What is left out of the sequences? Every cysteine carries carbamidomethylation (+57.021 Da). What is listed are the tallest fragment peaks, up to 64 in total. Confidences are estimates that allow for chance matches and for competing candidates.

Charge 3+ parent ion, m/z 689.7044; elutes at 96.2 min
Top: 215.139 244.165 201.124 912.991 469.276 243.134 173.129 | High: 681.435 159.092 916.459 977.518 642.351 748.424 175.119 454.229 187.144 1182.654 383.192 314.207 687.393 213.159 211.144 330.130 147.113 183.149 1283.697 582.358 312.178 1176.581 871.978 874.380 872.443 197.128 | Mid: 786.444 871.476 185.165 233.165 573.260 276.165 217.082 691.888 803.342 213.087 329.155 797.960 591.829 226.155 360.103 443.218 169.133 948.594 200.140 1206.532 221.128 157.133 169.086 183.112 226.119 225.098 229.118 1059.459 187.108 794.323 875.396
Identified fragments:
215.139 a2
244.165 y2
201.124 int. VT
912.991 y18^2
469.276 y5
243.134 b2
173.129 int. VT-CO
681.435 y7
977.518 y19^2
642.351 y13^2
748.424 y15^2
1182.654 y12
314.207 int. LVT
213.159 int. VL
211.144 int. PI
330.130 int. DDV
147.113 y1
183.149 int. PI-CO
1283.697 y13
582.358 y6
185.165 int. VL-CO
691.888 y14^2
797.960 y16^2
591.829 y12^2
226.155 y2-H2O
360.103 int. EDD
948.594 y10
183.112 int. VT-H2O
226.119 int. PGA
Interpretation: IEDDVLVTPDGPIVLPGAPK with a sodium ion in place of a proton (+21.982 Da) (unlocalised) (prob. 90%)
Protein: Xaa-Pro dipeptidase (GL50803_0017327, A8BK79)

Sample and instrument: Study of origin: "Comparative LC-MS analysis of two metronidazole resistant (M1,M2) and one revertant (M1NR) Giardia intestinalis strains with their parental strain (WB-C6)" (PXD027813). Biological source: Giardia lamblia ATCC 50803. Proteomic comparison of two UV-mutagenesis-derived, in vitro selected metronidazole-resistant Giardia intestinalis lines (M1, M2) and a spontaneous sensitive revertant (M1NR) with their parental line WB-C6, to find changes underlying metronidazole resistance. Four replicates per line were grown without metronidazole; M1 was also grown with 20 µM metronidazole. The sample: material: trophozoite cells; medium: TYI-S-33; strain: WB-C6; genotype: parental, metronidazole sensitive. Protein cleavage by trypsin. The mass spectrometer used was Q Exactive Plus, with HCD as the fragmentation method.